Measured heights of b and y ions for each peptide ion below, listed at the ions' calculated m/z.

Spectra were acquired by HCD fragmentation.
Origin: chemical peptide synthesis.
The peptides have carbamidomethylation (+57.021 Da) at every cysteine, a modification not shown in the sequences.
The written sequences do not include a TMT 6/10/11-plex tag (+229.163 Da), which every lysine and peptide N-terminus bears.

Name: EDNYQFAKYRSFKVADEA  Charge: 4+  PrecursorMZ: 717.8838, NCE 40
BEGIN PEAKS
359.213 <230> "b1"
474.240 <840> "b2"
588.283 <1000> "b3"
591.342 <40> "y11^3+"
591.982 <50> "b10^3+"
706.730 <30> "y14^3+"
707.880 <50> "y10^2+"
727.888 <100> "b8^2+"
751.346 <300> "b4"
761.084 <90> "y15^3+"
799.099 <130> "y16^3+"
809.419 <50> "b9^2+"
837.441 <40> "y17^3+"
861.488 <50> "y6"
879.405 <230> "b5"
886.509 <80> "y11^2+"
922.028 <50> "y12^2+"
995.562 <90> "y13^2+"
1004.520 <60> "b12^2+"
1008.556 <30> "y7"
1026.473 <60> "b6"
1095.588 <70> "y8"
END PEAKS

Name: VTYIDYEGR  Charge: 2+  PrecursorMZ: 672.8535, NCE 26
BEGIN PEAKS
175.119 <130> "y1"
232.140 <540> "y2"
329.239 <300> "b1"
361.183 <20> "y3"
430.286 <120> "b2"
524.246 <930> "y4"
593.350 <130> "b3"
639.273 <50> "y5"
706.434 <130> "b4"
752.357 <50> "y6"
821.461 <1000> "b5"
915.421 <80> "y7"
984.524 <110> "b6"
1016.468 <300> "y8"
1113.567 <340> "b7"
1170.588 <60> "b8"
END PEAKS

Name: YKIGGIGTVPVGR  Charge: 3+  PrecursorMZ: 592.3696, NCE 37
BEGIN PEAKS
175.119 <1000> "y1"
375.749 <200> "b2^2+"
393.234 <180> "b1"
428.262 <340> "y4"
432.291 <160> "b3^2+"
460.802 <130> "b4^2+"
489.313 <250> "b5^2+"
527.330 <50> "y5"
545.855 <140> "b6^2+"
574.366 <160> "b7^2+"
624.889 <470> "b8^2+"
628.378 <60> "y6"
674.424 <340> "b9^2+"
685.399 <270> "y7"
691.938 <130> "y12^2+"
855.505 <70> "y9"
912.526 <210> "y10"
END PEAKS